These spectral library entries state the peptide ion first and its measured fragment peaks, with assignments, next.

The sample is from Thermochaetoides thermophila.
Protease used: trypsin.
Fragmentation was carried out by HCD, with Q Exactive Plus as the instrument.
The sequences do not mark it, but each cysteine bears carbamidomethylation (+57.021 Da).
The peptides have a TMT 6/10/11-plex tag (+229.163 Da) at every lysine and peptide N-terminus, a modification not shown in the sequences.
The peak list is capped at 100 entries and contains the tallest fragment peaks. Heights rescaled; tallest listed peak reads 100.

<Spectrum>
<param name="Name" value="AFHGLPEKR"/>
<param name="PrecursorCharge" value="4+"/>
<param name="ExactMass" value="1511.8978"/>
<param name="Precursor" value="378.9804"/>
<MZ>110.071 448.275 464.791 301.206 293.170 266.691 279.173 230.170 420.280 321.681 120.081 175.119 232.140 508.250 273.212 611.371 361.182 482.328 490.272 371.225 369.244 642.355 143.118 490.767 771.450 438.760 436.281 533.321 314.702 206.659 601.344 158.092 452.756 741.445 637.294 750.378 364.225 355.883 300.704 619.283 112.087 603.355 601.388 307.684 520.277 644.394 454.333 585.328 116.070 447.272 758.477 227.102 343.172 515.350 199.107 193.639 376.275 195.087 102.055 388.236 770.451 464.291 374.237 481.268 344.249 375.249 583.375 600.344 231.112 215.114 584.314 115.086 756.436 489.780 489.767 472.344 584.363 755.437 331.214 557.336 341.249 249.123 300.204 559.812 698.441 349.723 480.779 487.305 519.274 236.184 173.463 247.196 173.472 290.160 113.071 292.684 714.427 482.253 326.145 277.118</MZ>
<I>100 96 75 62 41 34 33 32 29 28 25 20 20 17 15 14 14 14 13 13 13 12 12 11 11 10 9 9 9 8 7 7 7 7 6 6 6 6 6 6 6 6 5 5 5 5 5 5 4 4 4 4 4 4 4 4 4 4 4 4 4 3 3 3 3 3 3 3 3 3 3 3 3 3 3 3 3 3 3 2 2 2 2 2 2 2 2 2 2 2 2 2 2 2 2 2 2 2 2 2</I>
<ion>"H immonium" "b(2)" "y(6)(2+)" "b(1)" "b(3)(2+)" "y(2)(2+)" "" "tag ion" "a(2)" "b(4)(2+)" "F immonium" "y(1)" "" "" "a(1)" "" "" "" "" "y(4)-NH3(2+)" "" "b(4)" "" "" "" "" "y(5)(2+)" "y(7)(2+)" "" "" "" "y(1)-NH3" "" "y(4)-NH3" "" "" "" "y(7)(3+)" "" "" "R-NH3 immonium" "" "" "" "" "y(3)-NH3" "" "b(3)" "" "" "y(4)" "int. PE" "" "y(2)-NH3" "int. PE-CO" "" "" "int. HG" "E immonium" "" "" "" "" "" "" "" "" "" "" "" "" "" "" "" "" "" "int. PEK" "b(5)" "y(3)(2+)" "a(3)" "" "" "" "" "" "" "" "int. EK" "" "" "" "" "" "" "" "" "" "" "" ""</ion>
</Spectrum>
Confidence in the match: 0.99

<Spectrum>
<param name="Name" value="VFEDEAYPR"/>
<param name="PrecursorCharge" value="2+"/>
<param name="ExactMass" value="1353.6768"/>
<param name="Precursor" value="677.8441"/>
<MZ>1200.564 920.454 635.314 720.375 1026.450 1197.556 1199.564 255.144 849.418 1083.517 230.170 506.271 329.238 136.075 301.243 272.171 1125.518 750.341 1196.556 175.118 605.349 1055.522 476.306 879.382 821.423 697.419 1182.540 892.458 173.465 418.208 463.307 1180.534 435.234 140.082 668.837 632.306 159.091 1179.534 158.092 212.139 663.330 919.455 349.213 703.343 719.369 648.391 577.354 112.087 173.149 503.264 115.086 629.240 617.305 230.149 622.375 186.153 376.275 133.395 766.930 448.311 772.366 188.159 1082.515 120.080 946.412 964.420 229.166 657.337 848.415 102.272 863.376 521.186 245.076 254.160 470.751 1160.544 643.871 861.374 248.180 655.340 133.061 133.284 600.367 656.834 114.050 929.396 133.402 114.054 397.038 176.159 169.458 550.283 654.837 255.129 654.330 592.223 157.108 110.071 260.139 1102.540</MZ>
<I>100 91 87 82 71 68 65 64 63 51 50 48 36 30 29 26 22 21 19 17 16 15 14 13 13 12 12 10 9 9 7 7 7 7 7 7 6 6 6 5 5 5 5 5 5 5 5 5 5 4 4 4 3 3 3 3 3 3 3 3 3 3 3 3 3 3 2 2 2 2 2 2 2 2 2 2 2 2 2 2 2 2 2 2 2 2 2 2 2 2 2 2 2 2 2 2 2 2 2 2</I>
<ion>"" "b(6)" "y(5)" "b(4)" "y(8)" "" "" "y(2)-NH3" "b(5)" "b(7)" "tag ion" "y(4)" "b(1)" "Y immonium" "a(1)" "y(2)" "" "y(6)" "" "y(1)" "b(3)" "a(7)" "b(2)" "y(7)" "a(5)" "" "" "a(6)" "" "y(3)-NH3" "" "" "y(3)" "" "parent-H2O(2+)" "" "" "" "y(1)-NH3" "" "" "" "" "" "" "" "a(3)" "R-NH3 immonium" "" "" "" "" "y(5)-H2O" "" "" "" "" "" "" "a(2)" "" "" "" "F immonium" "" "" "" "" "" "" "" "int. FEDE" "int. ED" "y(2)-H2O" "" "" "" "y(7)-H2O" "" "" "" "" "" "" "" "" "" "" "" "" "" "" "" "" "" "" "y(1)-H2O" "" "" ""</ion>
</Spectrum>
Confidence in the match: 0.99

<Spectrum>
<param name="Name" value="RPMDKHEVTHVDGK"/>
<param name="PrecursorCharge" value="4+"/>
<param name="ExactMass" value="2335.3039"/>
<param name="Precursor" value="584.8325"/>
<MZ>548.323 563.979 647.392 554.647 433.296 727.402 767.930 776.935 580.829 580.578 110.071 676.877 635.344 173.470 597.002 727.065 726.414 725.367 392.728 740.365 230.170 512.290 567.313 580.328 301.186 451.588 845.464 724.866 557.976 678.702 754.924 784.450 376.275 518.292 443.252 535.299 549.641 831.470 722.397 587.670 696.855 631.834 787.485 539.974 669.368 365.198 804.466 484.612 729.389 885.499 548.971 554.315 574.327 576.328 575.831 712.414 838.921 248.180 173.461 370.686 762.937 570.380 543.645 386.270 487.305 643.315 696.357 547.320 239.113 543.312 548.643 767.427 574.076 651.020 563.647 668.377 1013.562 175.118 774.401 503.954 503.622 721.393 759.416 536.648 314.993 884.456 573.825 264.132 497.781 508.961 823.454 658.443 497.279 703.384 726.726 475.613 797.421 1072.529 543.827 673.030</MZ>
<I>100 51 47 44 42 26 26 25 25 25 23 20 19 19 18 17 15 15 15 15 15 14 14 13 13 13 12 12 12 12 11 10 10 9 8 8 7 7 7 6 6 6 6 6 6 6 6 6 6 6 5 5 5 5 5 5 5 5 5 5 5 5 5 4 4 4 4 4 4 4 4 4 4 4 4 4 4 4 4 4 4 4 4 4 3 3 3 3 3 3 3 3 3 3 3 3 3 3 3 3</I>
<ion>"y(3)" "b(10)(3+)" "y(4)" "" "y(2)" "" "b(9)-H2O(2+)" "b(9)(2+)" "parent-NH3(4+) isotope" "parent-NH3(4+)" "H immonium" "b(7)(2+)" "b(12)(3+)" "" "b(11)(3+)" "" "b(8)(2+)" "" "y(5)(2+)" "" "tag ion" "" "" "parent-H2O(4+)" "" "b(7)(3+)" "b(10)(2+)" "" "" "" "" "y(5)" "y(1)" "b(9)(3+)" "y(6)(2+)" "" "" "" "" "" "" "" "" "" "" "b(4)(2+)" "y(10)(2+)" "b(8)(3+)" "b(4)" "y(6)" "" "" "" "" "" "" "" "" "" "" "" "" "" "b(1)" "" "" "" "" "int. TH" "" "" "y(5)-NH3" "" "y(13)(3+)" "" "" "" "" "" "" "" "" "" "y(10)(3+)" "" "" "" "" "" "" "" "" "" "" "" "" "" "" "b(5)(2+)" ""</ion>
</Spectrum>
Confidence in the match: 0.99

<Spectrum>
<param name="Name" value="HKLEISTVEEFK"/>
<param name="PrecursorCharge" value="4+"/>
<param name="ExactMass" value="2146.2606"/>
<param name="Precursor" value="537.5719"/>
<MZ>376.275 625.386 523.343 634.390 483.809 652.385 781.428 748.447 583.867 540.351 683.925 120.080 574.862 620.394 674.920 616.381 763.418 230.170 812.968 262.175 612.378 173.469 411.256 322.875 299.061 669.929 383.577 624.885 231.112 419.289 526.354 542.792 633.891 360.570 483.308 241.081 417.260 747.947 259.091 458.288 659.408 362.746 734.448 745.407 603.374 434.946 569.868 201.123 583.370 469.811 522.341 611.389 549.363 231.097 416.035 661.913 880.497 375.271 548.360 167.055 229.118 619.890 734.877 663.347 208.096 351.238 798.969 301.058 173.128 615.880 683.426 248.179 528.796 651.382 313.543 674.419 153.065 530.350 561.872 574.359 549.312 110.071 870.464 330.206 477.323 159.091 780.425 648.426 562.355 204.134 171.076 389.581 966.608 680.357 239.093 803.963 213.086 531.344 259.107 294.108</MZ>
<I>100 98 93 87 64 60 49 48 47 36 35 35 28 23 21 21 18 18 17 13 12 12 12 11 11 11 11 10 9 8 8 7 7 6 6 6 6 6 6 5 5 5 5 5 5 5 5 5 4 4 4 4 4 4 4 4 4 4 4 4 4 3 3 3 3 3 3 3 3 3 3 3 3 3 3 3 3 3 2 2 2 2 2 2 2 2 2 2 2 2 2 2 2 2 2 2 2 2 2 2</I>
<ion>"y(1)" "b(7)-H2O(2+)" "y(2)" "b(7)(2+)" "b(4)(2+)" "y(3)" "y(4)" "b(9)(2+)" "b(6)(2+)" "b(5)(2+)" "b(8)(2+)" "F immonium" "b(6)-H2O(2+)" "" "b(8)-H2O(2+)" "" "y(4)-H2O" "tag ion" "b(10)(2+)" "y(2)(2+)" "" "" "" "b(4)(3+)" "" "" "" "" "" "b(3)(2+)" "" "" "" "b(5)(3+)" "" "int. EE-H2O" "" "" "int. EE" "" "" "b(2)(2+)" "" "" "" "" "" "int. IS" "" "" "" "" "" "int. EE-CO" "" "" "y(5)" "" "" "" "int. VE" "" "" "" "" "" "" "" "int. IS-CO" "" "" "" "" "" "" "" "" "" "" "" "" "H immonium" "" "" "" "" "" "" "" "" "" "b(6)(3+)" "b(4)" "" "" "b(10)-H2O(2+)" "" "b(5)-H2O(2+)" "" ""</ion>
</Spectrum>
Confidence in the match: 0.99

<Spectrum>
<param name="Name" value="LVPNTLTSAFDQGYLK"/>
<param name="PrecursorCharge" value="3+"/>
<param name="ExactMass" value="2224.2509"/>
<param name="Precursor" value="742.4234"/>
<MZ>709.443 754.464 376.274 489.358 442.321 952.527 653.418 652.421 377.735 867.549 173.465 1099.593 837.501 820.475 736.454 120.080 484.801 368.730 1126.665 968.599 510.307 434.277 230.170 425.272 475.797 737.686 787.925 737.937 1055.625 885.446 343.254 1037.619 787.419 845.530 554.832 519.312 732.449 1108.648 354.732 171.076 263.102 635.815 1358.704 1170.634 1388.753 1257.660 242.113 136.075 938.196 363.738 173.474 244.092 295.139 473.327 917.481 935.505 410.249 1270.627 301.114 726.468 466.789 1274.728 159.091 1930.283 313.149 839.553 536.268 414.326 545.823 375.272 186.087 950.589 1035.085 849.536 191.117 1342.693 215.138 1098.674 327.213 421.171 819.487 1341.701 391.161 187.143 411.772 1199.580 505.315 420.281 401.143 488.356 522.220 1273.729 442.286 219.113 958.608 501.797 867.459 603.403 488.295 411.278</MZ>
<I>100 90 82 81 70 55 47 42 39 37 37 33 31 27 25 20 20 20 20 20 19 19 18 18 15 14 13 12 12 12 12 11 11 10 10 10 10 10 9 9 8 8 8 8 8 8 7 7 7 7 7 6 6 6 6 6 6 5 5 5 5 5 5 5 5 5 5 5 4 4 4 4 4 4 4 4 4 4 4 4 4 4 4 4 4 4 3 3 3 3 3 3 3 3 3 3 3 3 3 3</I>
<ion>"y(4)" "b(5)" "y(1)" "y(2)" "b(2)" "y(6)" "b(4)" "y(3)" "" "b(6)" "" "y(7)" "y(5)" "y(5)-NH3" "b(5)-H2O" "F immonium" "" "" "b(9)" "b(7)" "" "" "tag ion" "" "" "" "" "" "b(8)" "" "b(1)" "b(8)-H2O" "" "" "" "" "" "b(9)-H2O" "" "" "int. FD" "" "y(10)" "y(8)" "b(11)" "y(9)" "" "Y immonium" "" "" "" "int. DQ" "int. PNT-H2O" "" "" "y(6)-NH3" "" "" "int. DQG" "a(5)" "" "b(10) isotope" "" "" "int. PNT" "a(6)" "" "a(2)" "" "" "int. QG" "b(7)-H2O" "" "b(6)-H2O" "int. AF-CO" "" "int. TL" "a(9)" "" "int. SAFD" "" "" "int. FDQ" "int. TL-CO" "" "" "" "" "" "" "" "b(10)" "" "int. AF" "" "" "" "" "" ""</ion>
</Spectrum>
Confidence in the match: 0.99

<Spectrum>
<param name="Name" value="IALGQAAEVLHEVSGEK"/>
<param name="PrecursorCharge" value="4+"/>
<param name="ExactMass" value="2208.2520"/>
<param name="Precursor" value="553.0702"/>
<MZ>527.374 649.371 414.290 584.396 712.454 877.482 748.439 376.275 562.339 713.889 507.773 1014.541 678.371 749.411 601.423 186.087 173.468 110.071 783.491 292.701 301.215 356.730 343.253 392.249 564.314 505.317 479.260 230.170 731.417 669.365 251.150 267.108 684.458 613.849 201.087 750.380 679.338 380.192 608.302 1127.625 859.471 272.123 778.410 300.154 550.295 499.379 983.575 621.335 804.926 143.081 371.191 631.360 212.102 854.528 451.265 849.445 101.071 350.218 315.259 1195.723 264.190 766.466 704.886 522.303 244.156 707.370 590.294 526.371 229.118 348.165 492.290 102.055 730.429 141.066 1082.635 366.173 578.329 173.092 532.366 833.430 711.448 386.296 461.250 187.071 722.381 780.952 115.086 498.770 667.400 487.308 648.368 427.768 159.076 593.339 484.276 747.441 740.403 201.123 223.155 239.113</MZ>
<I>100 91 81 80 79 61 59 47 46 44 43 34 30 29 25 24 21 20 19 18 17 17 16 16 16 15 14 13 13 13 12 12 10 10 10 10 10 10 9 9 9 8 8 8 7 7 7 6 6 6 6 6 6 5 5 5 5 5 5 5 5 5 5 5 4 4 4 4 4 4 4 4 4 4 4 4 4 4 4 4 4 3 3 3 3 3 3 3 3 3 3 3 3 3 3 3 3 3 3 3</I>
<ion>"b(3)" "y(4)" "b(2)" "b(4)" "b(5)" "y(6)" "y(5)" "y(1)" "y(3)" "y(11)(2+)" "y(7)(2+)" "y(7)" "y(10)(2+)" "y(12)(2+)" "" "int. GQ" "" "H immonium" "b(6)" "" "" "" "b(1)" "" "y(8)(2+)" "y(2)" "int. EVLH" "tag ion" "b(12)(2+)" "y(10)-H2O(2+)" "int. LH" "int. HE" "a(5)" "y(9)(2+)" "int. AE" "" "" "int. LHE" "" "y(8)" "y(6)-H2O" "int. AAE" "" "int. AEV" "" "a(3)" "b(8)" "" "y(13)-NH3(2+)" "int. AA" "int. AAEV" "y(4)-H2O" "" "b(7)" "" "" "Q immonium" "int. VLH" "a(1)" "b(10)" "" "b(6)-NH3" "y(11)-H2O(2+)" "" "y(2)-H2O(2+)" "" "" "" "int. EV" "" "" "E immonium" "y(5)-H2O" "" "b(9)" "" "" "int. AE-CO" "" "y(14)-NH3(2+)" "" "a(2)" "" "int. GE" "" "b(13)(2+)" "int. AA-CO" "y(7)-H2O(2+)" "" "y(2)-H2O" "" "" "int. GE-CO" "" "" "" "y(12)-H2O(2+)" "int. EV-CO" "int. LH-CO" "int. HE-CO"</ion>
</Spectrum>
Confidence in the match: 0.99